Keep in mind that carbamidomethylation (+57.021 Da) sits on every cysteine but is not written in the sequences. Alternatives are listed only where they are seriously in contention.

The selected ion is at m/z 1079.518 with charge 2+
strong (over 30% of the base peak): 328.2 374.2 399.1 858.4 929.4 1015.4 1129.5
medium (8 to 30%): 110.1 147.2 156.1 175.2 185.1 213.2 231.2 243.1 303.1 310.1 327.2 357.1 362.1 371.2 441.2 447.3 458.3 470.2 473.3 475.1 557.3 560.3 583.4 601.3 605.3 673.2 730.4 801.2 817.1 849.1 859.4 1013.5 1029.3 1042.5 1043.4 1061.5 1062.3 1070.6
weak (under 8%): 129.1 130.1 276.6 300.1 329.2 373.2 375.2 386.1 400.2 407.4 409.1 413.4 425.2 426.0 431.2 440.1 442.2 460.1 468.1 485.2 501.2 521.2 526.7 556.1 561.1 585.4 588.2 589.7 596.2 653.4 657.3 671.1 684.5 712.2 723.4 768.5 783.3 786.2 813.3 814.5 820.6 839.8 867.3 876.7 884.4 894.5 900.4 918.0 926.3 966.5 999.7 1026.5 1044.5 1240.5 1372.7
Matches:
1. [Delta:H(2)C(2)]-VSDAASNDNESLAGAEQVAGVK: very likely
Intensity explained: 53% | Measured neutral mass: 2157.021 Da | Residues the ladder does not order: V1-S2, G14-A15, G20-V21
Assigned peaks: {"y1-H2O": 129.1, "y1": 147.2, "a2": 185.1, "b2": 213.2, "a3": 300.1, "y3": 303.1, "b3-H2O": 310.1, "b3": 328.2, "y4-NH3": 357.1, "a4": 371.2, "y4": 374.2, "y4 iso1": 375.2, "b4": 399.1, "b4 iso1": 400.2, "b5": 470.2, "y5": 473.3, "b6": 557.3, "y6-H2O": 583.4, "y6": 601.3, "b7-H2O": 653.4, "b7": 671.1, "y7": 730.4, "y8-H2O": 783.3, "b8": 786.2, "y8 or y16^2": 801.2, "y9": 858.4, "y9 iso1": 859.4, "b9": 900.4, "y10": 929.4, "b10": 1029.3, "y11": 1042.5, "prec-H2O^2": 1070.6, "y12": 1129.5, "y13-H2O": 1240.5, "y14": 1372.7}

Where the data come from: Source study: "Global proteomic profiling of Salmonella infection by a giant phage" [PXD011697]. In terms of species, the sample is from Salmonella phage SPN3US. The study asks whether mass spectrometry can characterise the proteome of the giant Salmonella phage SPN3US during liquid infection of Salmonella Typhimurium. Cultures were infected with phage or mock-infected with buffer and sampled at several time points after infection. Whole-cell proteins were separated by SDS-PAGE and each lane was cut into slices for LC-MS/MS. Recorded for this sample: material: cells; medium: M9CA medium with glucose. The protease used was trypsin. Tandem mass spectra were obtained on Orbitrap Fusion Lumos. Fragment tolerance: 0.5 m/z.